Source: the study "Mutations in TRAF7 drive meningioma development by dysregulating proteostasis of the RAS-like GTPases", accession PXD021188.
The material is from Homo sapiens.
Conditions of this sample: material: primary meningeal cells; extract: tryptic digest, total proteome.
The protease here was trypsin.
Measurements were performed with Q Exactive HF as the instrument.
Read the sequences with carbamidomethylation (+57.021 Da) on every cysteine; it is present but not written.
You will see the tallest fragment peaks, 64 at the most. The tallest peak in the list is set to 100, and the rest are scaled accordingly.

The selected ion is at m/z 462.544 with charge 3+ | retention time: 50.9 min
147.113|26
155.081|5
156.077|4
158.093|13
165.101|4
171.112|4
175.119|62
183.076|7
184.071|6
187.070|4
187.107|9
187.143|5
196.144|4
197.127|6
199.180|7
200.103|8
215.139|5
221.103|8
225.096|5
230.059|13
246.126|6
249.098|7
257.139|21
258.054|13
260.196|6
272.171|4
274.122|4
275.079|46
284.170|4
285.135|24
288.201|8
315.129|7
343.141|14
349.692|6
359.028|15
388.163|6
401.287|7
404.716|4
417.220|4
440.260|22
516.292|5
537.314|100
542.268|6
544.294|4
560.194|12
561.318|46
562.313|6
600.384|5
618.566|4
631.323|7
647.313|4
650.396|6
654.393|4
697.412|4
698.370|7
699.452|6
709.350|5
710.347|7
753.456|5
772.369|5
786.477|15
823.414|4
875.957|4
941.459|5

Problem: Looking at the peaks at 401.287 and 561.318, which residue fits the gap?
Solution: gap=160.031; residue=cysteine (C) with carbamidomethylation; residue mass=160.031

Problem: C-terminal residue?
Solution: R, that is, arginine.

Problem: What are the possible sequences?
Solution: HFCDQHCLLR
P(correct): 99%

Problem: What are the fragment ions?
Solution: y1-NH3 158.093; y1 175.119; a2 257.139; b2 285.135; y2 288.201; y5++ 349.692; y3 401.287; y4-NH3 544.294; b4 560.194; y4 561.318; y5 698.370; y7 941.459

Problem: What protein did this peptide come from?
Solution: Zinc finger MYM-type protein 2 (ZMYM2, Q9UBW7), residues 789 to 798.

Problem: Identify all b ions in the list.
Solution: b2 and b4.